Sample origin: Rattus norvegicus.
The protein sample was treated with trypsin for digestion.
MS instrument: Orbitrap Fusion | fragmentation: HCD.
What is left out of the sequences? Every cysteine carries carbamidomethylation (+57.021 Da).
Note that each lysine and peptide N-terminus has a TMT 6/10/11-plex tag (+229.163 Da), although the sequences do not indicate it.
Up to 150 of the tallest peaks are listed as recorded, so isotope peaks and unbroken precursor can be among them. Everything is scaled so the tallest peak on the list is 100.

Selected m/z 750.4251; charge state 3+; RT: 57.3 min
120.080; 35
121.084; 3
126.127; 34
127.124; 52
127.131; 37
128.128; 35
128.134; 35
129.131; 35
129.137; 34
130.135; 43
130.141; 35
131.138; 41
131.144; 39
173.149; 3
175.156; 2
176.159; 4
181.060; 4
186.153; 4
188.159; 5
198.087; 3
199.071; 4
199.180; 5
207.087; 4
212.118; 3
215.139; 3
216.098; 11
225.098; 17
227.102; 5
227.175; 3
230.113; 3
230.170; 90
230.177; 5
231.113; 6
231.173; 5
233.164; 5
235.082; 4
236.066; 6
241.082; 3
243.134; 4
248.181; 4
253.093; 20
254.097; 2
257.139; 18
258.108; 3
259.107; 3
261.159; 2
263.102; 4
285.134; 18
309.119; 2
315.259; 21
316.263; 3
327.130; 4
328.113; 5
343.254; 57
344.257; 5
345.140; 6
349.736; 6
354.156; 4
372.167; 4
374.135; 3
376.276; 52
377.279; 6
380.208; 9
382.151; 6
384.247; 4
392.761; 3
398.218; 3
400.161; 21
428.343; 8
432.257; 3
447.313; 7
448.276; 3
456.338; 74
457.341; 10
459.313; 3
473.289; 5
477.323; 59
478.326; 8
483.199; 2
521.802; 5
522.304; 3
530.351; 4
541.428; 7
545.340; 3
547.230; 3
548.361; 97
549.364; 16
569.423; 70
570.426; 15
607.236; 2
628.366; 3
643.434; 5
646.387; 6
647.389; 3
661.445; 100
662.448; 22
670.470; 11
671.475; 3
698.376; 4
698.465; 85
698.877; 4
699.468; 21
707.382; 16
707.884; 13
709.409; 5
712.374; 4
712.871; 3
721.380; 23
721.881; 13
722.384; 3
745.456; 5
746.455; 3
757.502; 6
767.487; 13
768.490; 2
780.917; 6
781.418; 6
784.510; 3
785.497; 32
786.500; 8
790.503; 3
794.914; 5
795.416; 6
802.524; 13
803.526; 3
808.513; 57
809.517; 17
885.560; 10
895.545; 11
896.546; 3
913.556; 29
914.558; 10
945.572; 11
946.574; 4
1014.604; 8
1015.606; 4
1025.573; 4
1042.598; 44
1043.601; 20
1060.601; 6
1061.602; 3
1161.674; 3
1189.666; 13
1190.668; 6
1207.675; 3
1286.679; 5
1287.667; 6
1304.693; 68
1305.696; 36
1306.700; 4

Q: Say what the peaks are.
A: 376.276 y1 +K; 477.323 y2 +T; 548.361 y3 +A; 661.445 y4 +L; 808.513 y5 +F; 945.572 y6 +H; 473.289 y6 2+; 1060.601 y7 +D; 1207.675 y8 +F; 343.254 b1 +L; 456.338 b2 +L; 569.423 b3 +L; 698.465 b4 +E; 785.497 b5 +S; 913.556 b6 +Q; 1042.598 b7 +E; 1189.666 b8 +F; 1304.693 b9 +D; 721.380 b10 2+ +H; 794.914 b11 2+ +F; 459.313 y2-H2O; 530.351 y3-H2O; 643.434 y4-H2O; 790.503 y5-H2O; 521.802 y7-H2O 2+; 767.487 b5-H2O; 895.545 b6-H2O; 1025.573 b7-NH3; 1286.679 b9-H2O; 1287.667 b9-NH3; 712.374 b10-H2O 2+; 315.259 a1; 428.343 a2; 541.428 a3; 670.470 a4; 757.502 a5; 885.560 a6; 1014.604 a7; 1161.674 a8; 198.087 internal SQ-H2O; 199.180 internal LL-CO; 215.139 internal LE-CO; 216.098 internal SQ; 225.098 internal DH-CO; 227.175 internal LL; 230.113 internal QE-CO; 233.164 internal FL-CO; 243.134 internal LE; 253.093 internal DH; 257.139 internal HF-CO; 258.108 internal QE; 261.159 internal FL; 263.102 internal FD; 285.134 internal HF; 327.130 internal ESQ-H2O; 345.140 internal ESQ; 398.218 internal HFL; 400.161 internal FDH; 547.230 internal FDHF; 120.080 F immonium; 230.170 tag ion; 126.127 reporter ion; 127.124 reporter ion; 127.131 reporter ion; 128.128 reporter ion; 128.134 reporter ion; 129.131 reporter ion; 129.137 reporter ion; 130.135 reporter ion; 130.141 reporter ion; 131.138 reporter ion; 131.144 reporter ion; 121.084 F immonium M+1; 231.173 tag ion M+1; 254.097 internal DH M+1; 316.263 a1 M+1; 344.257 b1 M+1; 377.279 y1 M+1; 457.341 b2 M+1; 478.326 y2 M+1; 522.304 y7-H2O 2+ M+1; 549.364 y3 M+1; 570.426 b3 M+1; 662.448 y4 M+1; 671.475 a4 M+1; 699.468 b4 M+1; 712.871 b10-H2O 2+ M+1; 721.881 b10 2+ M+1; 722.384 b10 2+ M+2; 768.490 b5-H2O M+1; 786.500 b5 M+1; 795.416 b11 2+ M+1; 809.517 y5 M+1; 896.546 b6-H2O M+1; 914.558 b6 M+1; 946.574 y6 M+1; 1015.606 a7 M+1; 1043.601 b7 M+1; 1061.602 y7 M+1; 1190.668 b8 M+1; 1305.696 b9 M+1; 1306.700 b9 M+2

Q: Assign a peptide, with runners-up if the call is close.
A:
* LLLESQEFDHFLATK (very high)

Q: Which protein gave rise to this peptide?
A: 2-oxoadipate dehydrogenase complex component E1 (Dhtkd1, Q4KLP0), residues 169 to 183.

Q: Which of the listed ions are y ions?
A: y1, y2, y3, y4, y5, y6, y7 and y8.